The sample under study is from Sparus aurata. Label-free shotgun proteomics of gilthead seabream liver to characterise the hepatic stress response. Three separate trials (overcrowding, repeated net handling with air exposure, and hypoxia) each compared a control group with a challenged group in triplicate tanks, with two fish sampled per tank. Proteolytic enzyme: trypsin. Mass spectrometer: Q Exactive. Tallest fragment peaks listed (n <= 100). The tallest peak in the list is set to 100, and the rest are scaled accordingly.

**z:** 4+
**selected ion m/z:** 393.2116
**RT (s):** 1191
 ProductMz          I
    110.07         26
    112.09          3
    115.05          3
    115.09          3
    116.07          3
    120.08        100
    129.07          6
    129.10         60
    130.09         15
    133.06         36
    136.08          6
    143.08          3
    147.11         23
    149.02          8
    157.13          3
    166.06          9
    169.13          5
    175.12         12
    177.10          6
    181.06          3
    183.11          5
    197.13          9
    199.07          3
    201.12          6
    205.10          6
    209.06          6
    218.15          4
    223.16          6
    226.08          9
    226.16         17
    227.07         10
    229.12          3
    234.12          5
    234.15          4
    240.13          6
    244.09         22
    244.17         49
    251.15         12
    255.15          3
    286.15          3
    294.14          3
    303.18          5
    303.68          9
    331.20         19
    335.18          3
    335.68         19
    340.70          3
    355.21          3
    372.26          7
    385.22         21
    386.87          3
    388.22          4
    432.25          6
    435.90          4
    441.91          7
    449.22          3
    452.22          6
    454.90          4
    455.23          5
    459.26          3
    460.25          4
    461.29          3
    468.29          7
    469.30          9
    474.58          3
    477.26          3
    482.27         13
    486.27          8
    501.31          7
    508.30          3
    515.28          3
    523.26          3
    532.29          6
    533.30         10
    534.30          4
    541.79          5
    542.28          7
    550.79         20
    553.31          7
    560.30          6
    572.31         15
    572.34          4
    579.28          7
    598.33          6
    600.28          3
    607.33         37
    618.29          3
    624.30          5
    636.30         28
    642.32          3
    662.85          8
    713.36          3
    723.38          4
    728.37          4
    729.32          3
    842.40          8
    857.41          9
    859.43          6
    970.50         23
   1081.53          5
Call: IDQLERENAEKPK
Reliability: 0.99
Modifications: none; Elemental formula: C66H112N20O24; Intensity explained: 30%; Cleavages seen: 9 of 12; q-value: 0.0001
Peak labels: 129.10 y1-H2O, 244.17 y2, 607.33 y10²⁺, 147.11 y1, 550.79 y9²⁺, 226.16 y2-H2O, 130.09 y1-NH3, 662.85 y11-NH3²⁺, 486.27 y8²⁺, 501.31 y4, 542.28 y9-NH3²⁺, 372.26 y3, 598.33 y10-H2O²⁺, 201.12 a2, 541.79 y9-H2O²⁺, 572.34 y5, 335.18 y6-NH3²⁺, 477.26 y8-H2O²⁺, 229.12 b2, 112.09 imm. R-NH3